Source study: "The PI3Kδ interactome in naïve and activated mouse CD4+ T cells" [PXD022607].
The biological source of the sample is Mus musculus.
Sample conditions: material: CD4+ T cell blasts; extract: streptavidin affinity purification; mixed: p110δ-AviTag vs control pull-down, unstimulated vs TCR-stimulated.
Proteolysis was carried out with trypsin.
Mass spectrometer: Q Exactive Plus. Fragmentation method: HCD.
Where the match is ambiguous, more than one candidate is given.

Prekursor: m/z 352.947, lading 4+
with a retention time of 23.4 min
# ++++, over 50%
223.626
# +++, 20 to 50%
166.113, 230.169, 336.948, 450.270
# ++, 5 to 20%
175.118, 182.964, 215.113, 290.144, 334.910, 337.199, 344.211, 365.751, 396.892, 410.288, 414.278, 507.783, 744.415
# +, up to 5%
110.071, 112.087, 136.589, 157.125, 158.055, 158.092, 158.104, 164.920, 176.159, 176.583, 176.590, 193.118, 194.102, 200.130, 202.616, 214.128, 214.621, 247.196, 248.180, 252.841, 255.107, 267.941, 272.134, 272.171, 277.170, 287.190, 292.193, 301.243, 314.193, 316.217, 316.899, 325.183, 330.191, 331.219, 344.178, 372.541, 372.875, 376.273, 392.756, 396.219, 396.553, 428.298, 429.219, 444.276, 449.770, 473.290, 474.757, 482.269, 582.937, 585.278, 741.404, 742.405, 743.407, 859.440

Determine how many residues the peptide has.
Peptide length = 8 residues.

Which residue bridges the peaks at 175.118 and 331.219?
Here the gap is 156.101, a match for arginine (R) with its residue mass of 156.101.

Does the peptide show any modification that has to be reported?
Yes. What should be reported: a TMT 6/10/11-plex tag on the N-terminus, oxidation on M3 and a TMT 6/10/11-plex tag on K4.

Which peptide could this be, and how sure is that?
[TMT6plex]-GGM[Oxidation]K[TMT6plex]DDRR
Assignment confidence: secure
Competing matches: none

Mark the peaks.
112.087 -> imm. R-NH3, 158.092 -> y1-NH3, 166.113 -> y2 2+, 175.118 -> y1, 214.621 -> y3-H2O 2+, 215.113 -> y3-NH3 2+, 223.626 -> y3 2+, 230.169 -> tag ion, 272.134 -> y4-H2O 2+, 287.190 -> b1, 314.193 -> y2-NH3, 316.217 -> a2, 331.219 -> y2, 336.948 -> precursor-CH4SO 4+, 337.199 -> precursor-CH4SO 4+ isotope, 344.211 -> b2, 429.219 -> y3-NH3, 473.290 -> K[TMT6plex]D internal, 482.269 -> b5 2+, 744.415 -> K[TMT6plex]DDR internal

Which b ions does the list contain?
b1, b2 and b5.

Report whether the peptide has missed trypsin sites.
Yes, 2; the enzyme did not cut after K4 and R7.

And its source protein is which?
Probable ATP-dependent RNA helicase DDX5 (Ddx5, Q61656), residues 487 to 494.

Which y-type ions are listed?
y1, y2 and y3.